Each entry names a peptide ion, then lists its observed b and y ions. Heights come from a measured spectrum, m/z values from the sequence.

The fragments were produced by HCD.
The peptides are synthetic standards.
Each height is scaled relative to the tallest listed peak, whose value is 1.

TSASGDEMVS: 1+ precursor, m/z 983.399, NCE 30
<peaks>
189.087:0.35 [b2];
519.205:0.95 [b6];
648.247:1.00 [b7];
779.288:0.98 [b8];
878.356:0.34 [b9]
</peaks>

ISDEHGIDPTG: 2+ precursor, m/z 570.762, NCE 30
<peaks>
177.087:0.13 [y2];
201.123:0.14 [b2];
274.140:0.54 [y3];
389.167:0.10 [y4];
434.196:0.18 [b8 2+];
482.722:0.06 [b9 2+];
533.246:0.10 [b10 2+];
559.272:0.03 [y6];
582.252:0.11 [b5];
639.273:0.22 [b6];
752.357:0.23 [b7];
867.384:1.00 [b8];
940.401:0.09 [y9];
964.437:0.06 [b9];
1027.433:0.18 [y10]
</peaks>

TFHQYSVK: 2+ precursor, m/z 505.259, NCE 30
<peaks>
147.113:0.21 [y1];
246.181:0.05 [y2];
249.123:0.08 [b2];
333.213:0.06 [y3];
381.201:1.00 [y6 2+];
382.672:0.01 [b6 2+];
386.182:0.16 [b3];
454.735:0.21 [y7 2+];
496.277:0.16 [y4];
514.241:0.07 [b4];
624.335:0.21 [y5];
677.304:0.04 [b5];
761.394:0.43 [y6];
764.336:0.06 [b6];
863.405:0.02 [b7];
908.462:0.02 [y7]
</peaks>

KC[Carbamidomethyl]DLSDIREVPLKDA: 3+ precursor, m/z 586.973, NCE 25
<peaks>
205.082:0.14 [y2];
289.133:0.03 [b2];
333.177:0.08 [y3];
404.160:0.02 [b3];
520.809:1.00 [y9 2+];
543.314:0.08 [y5];
559.269:0.03 [b9 2+];
578.322:0.16 [y10 2+];
608.803:0.14 [b10 2+];
657.330:0.06 [b11 2+];
678.380:0.02 [y12 2+];
713.872:0.53 [b12 2+];
719.303:0.45 [b6];
735.894:0.06 [y13 2+];
777.919:0.14 [b13 2+];
815.909:0.23 [y14 2+]
</peaks>

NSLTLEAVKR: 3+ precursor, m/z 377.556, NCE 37
<peaks>
175.119:0.88 [y1];
202.082:0.07 [b2];
237.163:0.08 [y4 2+];
301.685:0.03 [y5 2+];
303.214:0.25 [y2];
358.227:0.14 [y6 2+];
402.282:0.24 [y3];
408.751:0.04 [y7 2+];
473.319:0.68 [y4];
602.362:1.00 [y5];
715.446:0.27 [y6];
816.494:0.17 [y7]
</peaks>

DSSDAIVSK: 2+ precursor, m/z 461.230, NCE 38
<peaks>
147.113:0.37 [y1];
203.066:0.42 [b2];
234.145:1.00 [y2];
290.098:0.06 [b3];
333.213:0.69 [y3];
405.125:0.04 [b4];
446.297:0.21 [y4];
476.162:0.05 [b5];
517.334:0.30 [y5];
632.361:0.24 [y6];
719.393:0.23 [y7]
</peaks>

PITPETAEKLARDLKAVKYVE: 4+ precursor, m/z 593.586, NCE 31
<peaks>
148.060:0.26 [y1];
211.144:0.38 [b2];
247.129:0.12 [y2];
312.192:0.25 [b3];
410.192:0.03 [y3];
418.747:0.02 [y7 2+];
436.582:0.02 [b12 3+];
475.289:0.11 [y8 2+];
511.643:0.03 [y13 3+];
538.287:0.08 [y4];
554.658:0.02 [y14 3+];
555.317:0.05 [b15 3+];
578.337:0.03 [y15 3+];
578.996:0.02 [b16 3+];
612.019:0.08 [y16 3+];
646.372:0.06 [y11 2+];
654.370:0.03 [b12 2+];
654.718:0.03 [b18 3+];
655.033:0.05 [y17 3+];
687.384:0.75 [y18 3+];
702.914:0.17 [y12 2+];
708.393:0.11 [y6];
709.072:0.03 [b19 3+];
711.883:0.11 [b13 2+];
721.067:1.00 [y19 3+];
742.095:0.02 [b20 3+];
758.762:0.11 [y20 3+];
766.962:0.06 [y13 2+];
768.425:0.02 [b14 2+];
831.483:0.05 [y14 2+];
832.473:0.03 [b15 2+];
867.001:0.03 [y15 2+];
917.525:0.06 [y16 2+];
982.047:0.05 [y17 2+];
1030.573:0.08 [y18 2+]
</peaks>

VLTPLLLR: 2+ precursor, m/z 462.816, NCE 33
<peaks>
175.119:0.34 [y1];
213.160:0.48 [b2];
288.203:0.06 [y2];
306.216:0.36 [y5 2+];
314.207:0.09 [b3];
356.739:0.07 [y6 2+];
401.287:0.20 [y3];
411.260:0.03 [b4];
514.371:0.21 [y4];
524.344:0.04 [b5];
611.424:1.00 [y5];
712.472:0.65 [y6];
825.556:0.12 [y7]
</peaks>